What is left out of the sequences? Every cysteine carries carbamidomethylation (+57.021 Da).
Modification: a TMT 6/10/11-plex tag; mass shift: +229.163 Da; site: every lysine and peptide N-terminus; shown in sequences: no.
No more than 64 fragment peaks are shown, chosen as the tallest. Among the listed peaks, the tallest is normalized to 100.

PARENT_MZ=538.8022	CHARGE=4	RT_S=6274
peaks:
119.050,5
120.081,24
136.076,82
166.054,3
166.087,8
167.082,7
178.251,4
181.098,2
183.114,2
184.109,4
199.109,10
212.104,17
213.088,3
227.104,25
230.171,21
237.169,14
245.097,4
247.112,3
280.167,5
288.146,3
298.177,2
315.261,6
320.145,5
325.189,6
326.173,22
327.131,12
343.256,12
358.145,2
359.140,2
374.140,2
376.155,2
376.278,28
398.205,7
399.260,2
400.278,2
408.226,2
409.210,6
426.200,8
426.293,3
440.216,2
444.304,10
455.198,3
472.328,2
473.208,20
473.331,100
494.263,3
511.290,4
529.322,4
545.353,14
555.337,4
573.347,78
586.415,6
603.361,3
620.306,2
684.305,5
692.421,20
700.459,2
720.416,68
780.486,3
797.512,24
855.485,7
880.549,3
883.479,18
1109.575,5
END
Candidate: ITEFYPEVM[+15.9949]PNLPK 98%
Modified residues: oxidation on M9
Elemental formula: C95[13C]8H160N18[15N]2O27S
Calculated monoisotopic mass: 2151.1692 Da
Bond coverage: 11 of 13
Protein: 4Fe-4S ferredoxin iron-sulfur binding domain protein (Dhaf_3746, B8FRK2)
Residues: 22-35
Observed mass: 2151.180 Da
Order taken from the database: P6-E7, V8-M9
Peak annotations: y2 at 473.331, Y immonium at 136.076, b3 at 573.347, b4 at 720.416, y1 at 376.278, internal PE at 227.104, F immonium at 120.081, y5 at 797.512, internal PEV at 326.173, cleaved tag at 230.171, internal PEVM[+15.9949] at 473.208, a4 at 692.421, b5 at 883.479, internal PN at 212.104, y2++ at 237.169, a3 at 545.353, b1 at 343.256, b2 at 444.304, internal PE-CO at 199.109, a5 at 855.485, y3 at 586.415, internal PNL at 325.189, a1 at 315.261, b7 at 1109.575, internal PEVM[+15.9949]PN at 684.305, b3-H2O at 555.337, internal M[+15.9949]P at 245.097, internal PN-CO at 184.109, b2-H2O at 426.293, y5-NH3 at 780.486, y6-CH4SO at 880.549, internal VM[+15.9949] at 247.112, y4 at 700.459, internal M[+15.9949]PN at 359.140, internal EVM[+15.9949]-H2O at 358.145, internal EVM[+15.9949] at 376.155, y5++ at 399.260

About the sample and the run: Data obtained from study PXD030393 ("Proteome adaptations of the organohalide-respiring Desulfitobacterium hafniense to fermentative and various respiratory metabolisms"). The analysed material came from Desulfitobacterium hafniense DCB-2. Sample conditions: strain: DCB-2; material: cells; extract: OFF-Gel peptide fraction; fraction: 02. The proteins had been digested by trypsin. How were the spectra acquired? On Orbitrap Fusion Lumos, using HCD.